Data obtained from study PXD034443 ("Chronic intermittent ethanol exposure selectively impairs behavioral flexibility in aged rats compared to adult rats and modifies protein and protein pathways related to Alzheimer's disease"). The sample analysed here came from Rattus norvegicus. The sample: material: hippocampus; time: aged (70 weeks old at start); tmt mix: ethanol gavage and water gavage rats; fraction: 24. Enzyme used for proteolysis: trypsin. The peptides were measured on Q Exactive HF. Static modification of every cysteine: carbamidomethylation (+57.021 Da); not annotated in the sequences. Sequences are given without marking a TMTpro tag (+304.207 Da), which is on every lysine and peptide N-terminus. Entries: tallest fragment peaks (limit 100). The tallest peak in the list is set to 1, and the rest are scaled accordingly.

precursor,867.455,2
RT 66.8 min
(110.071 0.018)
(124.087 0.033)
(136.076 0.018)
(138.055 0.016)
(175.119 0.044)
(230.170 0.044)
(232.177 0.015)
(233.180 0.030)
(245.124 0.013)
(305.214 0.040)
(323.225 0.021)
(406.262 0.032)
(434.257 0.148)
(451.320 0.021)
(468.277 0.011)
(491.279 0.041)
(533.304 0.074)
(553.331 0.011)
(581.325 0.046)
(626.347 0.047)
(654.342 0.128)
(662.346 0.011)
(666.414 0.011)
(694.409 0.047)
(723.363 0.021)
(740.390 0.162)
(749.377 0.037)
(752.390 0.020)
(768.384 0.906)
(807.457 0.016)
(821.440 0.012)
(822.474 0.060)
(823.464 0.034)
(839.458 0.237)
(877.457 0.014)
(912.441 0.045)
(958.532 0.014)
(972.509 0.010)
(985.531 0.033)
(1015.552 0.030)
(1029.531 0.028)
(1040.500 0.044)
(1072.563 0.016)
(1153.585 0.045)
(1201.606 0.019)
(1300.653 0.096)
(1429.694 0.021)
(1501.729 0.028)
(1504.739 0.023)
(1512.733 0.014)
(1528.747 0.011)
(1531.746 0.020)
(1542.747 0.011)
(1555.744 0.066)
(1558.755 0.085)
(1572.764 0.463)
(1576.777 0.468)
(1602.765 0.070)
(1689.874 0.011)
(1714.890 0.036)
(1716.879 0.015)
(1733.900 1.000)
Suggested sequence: EFLQYSEGTLSR - very high
Modifications: only the fixed ones | Formula: C71[13C]7H121N17[15N]2O25 | Share of listed intensity explained: 37% | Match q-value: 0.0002 | Protein's organism: Rattus norvegicus | Stretches of unproven order: G8-S11
Ions assigned:
immonium Y	136.076
y1	175.119
y2-NH3	245.124
whole tag	305.214
a1	406.262
b1	434.257
y5	533.304
a2	553.331
b2	581.325
y6	662.346
a3	666.414
b3	694.409
y7	749.377
b4	822.474
y8	912.441
b5	985.531
y9	1040.500
b6	1072.563
y10	1153.585
b7	1201.606
y11	1300.653
precursor	1733.900